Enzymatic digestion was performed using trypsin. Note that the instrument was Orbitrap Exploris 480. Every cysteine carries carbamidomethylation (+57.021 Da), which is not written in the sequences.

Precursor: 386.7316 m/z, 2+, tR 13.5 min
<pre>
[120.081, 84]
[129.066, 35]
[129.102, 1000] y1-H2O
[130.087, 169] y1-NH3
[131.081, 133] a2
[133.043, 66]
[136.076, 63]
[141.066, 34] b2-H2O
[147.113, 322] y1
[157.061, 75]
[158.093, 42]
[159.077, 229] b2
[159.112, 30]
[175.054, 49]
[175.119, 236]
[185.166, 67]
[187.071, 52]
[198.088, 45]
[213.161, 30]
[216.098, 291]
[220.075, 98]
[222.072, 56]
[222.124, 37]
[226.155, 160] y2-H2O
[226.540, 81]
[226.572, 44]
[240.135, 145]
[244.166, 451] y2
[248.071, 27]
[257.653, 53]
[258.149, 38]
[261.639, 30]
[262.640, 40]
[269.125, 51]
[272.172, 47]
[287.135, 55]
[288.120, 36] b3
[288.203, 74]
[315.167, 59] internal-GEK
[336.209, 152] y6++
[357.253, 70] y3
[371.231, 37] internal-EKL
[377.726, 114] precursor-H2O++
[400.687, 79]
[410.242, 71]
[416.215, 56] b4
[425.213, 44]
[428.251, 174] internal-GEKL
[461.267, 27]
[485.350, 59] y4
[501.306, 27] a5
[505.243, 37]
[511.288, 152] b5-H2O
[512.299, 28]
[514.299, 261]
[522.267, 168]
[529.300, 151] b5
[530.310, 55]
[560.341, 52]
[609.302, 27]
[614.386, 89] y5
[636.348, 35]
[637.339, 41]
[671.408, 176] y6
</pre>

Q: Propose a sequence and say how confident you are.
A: {"TGEKLPK": "very strong"}

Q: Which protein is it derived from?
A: 4Fe-4S dicluster domain-containing protein (CBS1_09600, A0ABX5QU33), residues 437 to 443.